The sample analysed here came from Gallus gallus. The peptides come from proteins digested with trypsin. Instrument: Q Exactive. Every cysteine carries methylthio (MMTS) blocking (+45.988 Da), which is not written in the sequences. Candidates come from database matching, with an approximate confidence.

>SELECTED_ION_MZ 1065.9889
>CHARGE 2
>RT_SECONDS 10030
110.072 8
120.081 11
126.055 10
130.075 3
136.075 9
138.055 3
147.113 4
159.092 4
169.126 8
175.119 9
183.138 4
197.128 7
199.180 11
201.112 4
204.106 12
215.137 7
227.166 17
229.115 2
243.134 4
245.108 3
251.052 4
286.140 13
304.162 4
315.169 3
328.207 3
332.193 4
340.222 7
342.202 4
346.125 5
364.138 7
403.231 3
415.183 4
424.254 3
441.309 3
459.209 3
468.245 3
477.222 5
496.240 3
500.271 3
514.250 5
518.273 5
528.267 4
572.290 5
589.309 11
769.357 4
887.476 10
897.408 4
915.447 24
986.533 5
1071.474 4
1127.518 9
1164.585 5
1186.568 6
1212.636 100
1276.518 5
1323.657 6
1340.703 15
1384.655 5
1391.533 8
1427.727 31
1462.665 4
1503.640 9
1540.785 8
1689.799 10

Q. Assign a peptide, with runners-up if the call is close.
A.
* GDIIEVLDCPDPNWWQGK (very high)

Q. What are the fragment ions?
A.
y1: 147.113
imm(W): 159.092
b3: 286.140
y3-NH3: 315.169
y3: 332.193
a5: 500.271
y4: 518.273
b5: 528.267
y7: 915.447
y9: 1127.518
y10: 1276.518

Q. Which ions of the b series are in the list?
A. b3 and b5.

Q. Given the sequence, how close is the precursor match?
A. The expected m/z is 1065.9848, making the error +3.8 ppm.